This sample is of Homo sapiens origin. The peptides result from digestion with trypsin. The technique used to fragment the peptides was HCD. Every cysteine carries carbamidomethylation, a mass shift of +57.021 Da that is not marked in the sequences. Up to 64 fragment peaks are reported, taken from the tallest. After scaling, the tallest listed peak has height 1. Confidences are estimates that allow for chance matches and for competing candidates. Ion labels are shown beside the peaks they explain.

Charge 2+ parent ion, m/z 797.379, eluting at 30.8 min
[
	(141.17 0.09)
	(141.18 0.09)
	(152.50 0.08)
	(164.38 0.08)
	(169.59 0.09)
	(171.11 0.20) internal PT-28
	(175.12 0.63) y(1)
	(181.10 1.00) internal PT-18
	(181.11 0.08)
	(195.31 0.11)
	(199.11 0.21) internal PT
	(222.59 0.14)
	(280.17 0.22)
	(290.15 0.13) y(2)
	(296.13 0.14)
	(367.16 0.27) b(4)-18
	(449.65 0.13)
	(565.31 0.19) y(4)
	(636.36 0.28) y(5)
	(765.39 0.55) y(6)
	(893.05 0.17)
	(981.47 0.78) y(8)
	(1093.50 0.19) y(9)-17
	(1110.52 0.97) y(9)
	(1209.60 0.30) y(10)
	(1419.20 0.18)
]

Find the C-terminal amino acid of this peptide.
It is arginine (R).

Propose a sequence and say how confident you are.
ADPTVESEEAFKN(deam)R, near certain, 99%

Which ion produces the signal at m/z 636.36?
m/z 636.36: y(5), the last 5 residues (AFKNR), charge 1+.

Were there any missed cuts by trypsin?
The chain stayed uncut after K12, which makes 1.

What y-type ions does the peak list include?
y1, y2, y4, y5, y6, y8, y9 and y10.